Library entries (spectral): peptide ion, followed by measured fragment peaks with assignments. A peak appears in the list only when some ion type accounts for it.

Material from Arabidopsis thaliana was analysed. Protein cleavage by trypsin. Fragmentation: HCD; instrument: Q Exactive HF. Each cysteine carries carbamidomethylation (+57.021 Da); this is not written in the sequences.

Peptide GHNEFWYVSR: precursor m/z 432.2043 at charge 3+
110.072:14 imm(H)
120.081:36 imm(F)
136.076:100 imm(Y)
159.092:56 imm(W)
175.119:24 y(1)
195.088:5 b(2)
245.124:6 y(2)-NH3
262.151:24 y(2)
361.218:43 y(3)
438.175:14 b(4)
524.283:52 y(4)
568.220:5 b(5)-NH3
585.239:17 b(5)
Est. probability: 0.99

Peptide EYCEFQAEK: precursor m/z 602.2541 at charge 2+
102.055:10 a(1)
120.081:11 imm(F)
129.102:15 y(1)-H2O
130.086:16 y(1)-NH3
133.043:74 imm(C(cam))
136.076:53 imm(Y)
147.113:28 y(1)
258.144:30 y(2)-H2O
265.118:100 a(2)
275.102:31 b(2)-H2O
276.157:14 y(2)
290.080:42 int. CE
347.193:50 y(3)
435.134:56 b(3)-H2O
458.218:12 y(4)-NH3
475.249:33 y(4)
564.172:15 b(4)-H2O
565.204:11 int. CEFQ
622.324:61 y(5)
751.369:63 y(6)
911.390:75 y(7)
Est. probability: 0.99

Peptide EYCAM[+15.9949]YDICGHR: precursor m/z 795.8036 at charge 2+
133.043:64 imm(C(cam))
136.076:28 imm(Y)
175.119:76 y(1)
369.199:21 y(3)
529.230:72 y(4)
642.307:30 y(5)
757.340:66 y(6)
920.399:100 y(7)
Est. probability: 0.90

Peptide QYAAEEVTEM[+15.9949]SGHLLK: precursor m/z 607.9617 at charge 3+
102.056:47 imm(E)
110.072:31 imm(H)
129.103:59 y(1)-H2O
130.087:34 y(1)-NH3
136.076:66 imm(Y)
143.081:16 int. AA
147.113:75 y(1)
201.087:40 int. AE
201.124:47 int. VT
229.120:29 int. EV
231.098:16 int. TE
259.093:38 int. EE
260.197:44 y(2)
264.134:58 a(2)
275.102:15 b(2)-NH3
330.131:18 int. AEE
346.139:100 b(3)-NH3
363.168:16 b(3)
456.734:17 y(8)-H2O++
516.262:29 y(9)++
545.231:32 b(5)-H2O
565.801:17 y(10)++
630.323:29 y(11)++
654.394:63 y(6)
674.280:89 b(6)-H2O
773.334:60 b(7)-H2O
801.430:71 y(7)
930.470:44 y(8)
967.523:29 y(9)-CH4SO
1031.516:68 y(9)
Est. probability: 0.99